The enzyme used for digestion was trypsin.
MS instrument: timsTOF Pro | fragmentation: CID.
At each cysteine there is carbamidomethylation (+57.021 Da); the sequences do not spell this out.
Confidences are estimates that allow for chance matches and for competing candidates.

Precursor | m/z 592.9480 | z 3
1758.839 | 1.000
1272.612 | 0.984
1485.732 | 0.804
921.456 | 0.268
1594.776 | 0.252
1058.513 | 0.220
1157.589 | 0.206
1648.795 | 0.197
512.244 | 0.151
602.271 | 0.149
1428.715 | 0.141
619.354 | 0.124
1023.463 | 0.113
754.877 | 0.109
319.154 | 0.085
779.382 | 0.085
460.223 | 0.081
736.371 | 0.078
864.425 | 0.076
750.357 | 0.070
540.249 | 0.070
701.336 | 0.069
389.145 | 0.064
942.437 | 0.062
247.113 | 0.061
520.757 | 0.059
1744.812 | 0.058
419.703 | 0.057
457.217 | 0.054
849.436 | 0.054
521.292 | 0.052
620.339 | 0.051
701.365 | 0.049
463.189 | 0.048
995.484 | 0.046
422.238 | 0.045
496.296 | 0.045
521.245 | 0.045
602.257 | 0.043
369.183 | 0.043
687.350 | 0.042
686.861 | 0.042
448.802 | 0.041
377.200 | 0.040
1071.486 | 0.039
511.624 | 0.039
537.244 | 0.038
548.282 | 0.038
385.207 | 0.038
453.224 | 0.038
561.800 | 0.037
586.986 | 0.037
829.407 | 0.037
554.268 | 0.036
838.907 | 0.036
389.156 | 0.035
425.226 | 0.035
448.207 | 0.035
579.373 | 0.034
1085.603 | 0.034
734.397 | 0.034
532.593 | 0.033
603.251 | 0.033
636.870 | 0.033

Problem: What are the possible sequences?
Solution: QYGGVDVHGQVPSYDR
Probability: 0.99

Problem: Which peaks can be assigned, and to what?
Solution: {"y5++": 319.154, "b4-NH3": 389.145, "b8-H2O++": 419.703, "b9-H2O++": 448.207, "b9++": 457.217, "int(PSYD)": 463.189, "b10-H2O++": 512.244, "y9-H2O++": 520.757, "b10++": 521.245, "y4": 540.249, "b6-H2O": 602.257, "b6-NH3": 603.251, "b7-H2O": 701.336, "y6": 736.371, "y7": 864.425, "y8": 921.456, "b10-H2O": 1023.463, "y9": 1058.513, "y10": 1157.589, "y11": 1272.612, "y13": 1428.715, "y14": 1485.732, "y15": 1648.795}